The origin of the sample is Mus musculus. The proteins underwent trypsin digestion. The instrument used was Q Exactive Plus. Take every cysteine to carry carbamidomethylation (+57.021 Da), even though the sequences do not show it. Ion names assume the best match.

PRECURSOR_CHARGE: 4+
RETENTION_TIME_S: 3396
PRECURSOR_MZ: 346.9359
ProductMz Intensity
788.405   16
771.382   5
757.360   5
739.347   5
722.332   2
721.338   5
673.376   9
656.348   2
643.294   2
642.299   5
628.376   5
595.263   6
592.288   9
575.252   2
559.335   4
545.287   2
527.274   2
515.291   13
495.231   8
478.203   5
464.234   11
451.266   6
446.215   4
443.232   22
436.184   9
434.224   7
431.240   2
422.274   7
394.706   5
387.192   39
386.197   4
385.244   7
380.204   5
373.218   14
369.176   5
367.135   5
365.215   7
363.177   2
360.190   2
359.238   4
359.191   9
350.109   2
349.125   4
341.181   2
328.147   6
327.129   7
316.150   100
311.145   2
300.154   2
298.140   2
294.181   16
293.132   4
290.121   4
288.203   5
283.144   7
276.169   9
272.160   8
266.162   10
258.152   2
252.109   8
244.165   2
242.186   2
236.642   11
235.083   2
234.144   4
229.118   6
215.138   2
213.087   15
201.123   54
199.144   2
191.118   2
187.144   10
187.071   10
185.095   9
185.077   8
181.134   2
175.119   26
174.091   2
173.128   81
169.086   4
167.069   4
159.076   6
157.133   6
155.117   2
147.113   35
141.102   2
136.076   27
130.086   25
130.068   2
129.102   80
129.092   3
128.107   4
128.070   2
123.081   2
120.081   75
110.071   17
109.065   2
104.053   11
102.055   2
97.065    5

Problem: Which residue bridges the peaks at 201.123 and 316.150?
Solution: The match is aspartate (D): gap 115.027, residue mass 115.027.

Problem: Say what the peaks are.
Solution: 147.113 = y1 | 294.181 = y2 | 422.274 = y3 | 559.335 = y4 | 673.376 = y5 | 788.405 = y6 | 394.706 = y6 2+ | 443.232 = y7 2+ | 201.123 = b2 | 316.150 = b3 | 129.102 = y1-H2O | 130.086 = y1-NH3 | 276.169 = y2-H2O | 656.348 = y5-NH3 | 771.382 = y6-NH3 | 434.224 = y7-H2O 2+ | 298.140 = b3-H2O | 369.176 = b4-H2O | 173.128 = a2 | 159.076 = int(DA-CO) | 187.071 = int(DA) | 213.087 = int(PD) | 229.118 = int(LD) | 252.109 = int(NH) | 266.162 = int(HK) | 300.154 = int(LDA) | 327.129 = int(PDN) | 367.135 = int(DNH) | 380.204 = int(NHK) | 495.231 = int(DNHK) | 527.274 = int(NHKF) | 739.347 = int(PDNHKF) | 110.071 = immonium H | 120.081 = immonium F

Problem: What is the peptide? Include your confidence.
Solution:
- SLDAIPDNHKFK, probability 99%

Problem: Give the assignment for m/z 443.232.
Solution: m/z 443.232 represents y7 2+, namely the last 7 residues (PDNHKFK), charge 2+.

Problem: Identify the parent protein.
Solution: F-actin-capping protein subunit beta (Capzb, P47757), residues 245 to 256.

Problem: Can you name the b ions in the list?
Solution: b2 and b3.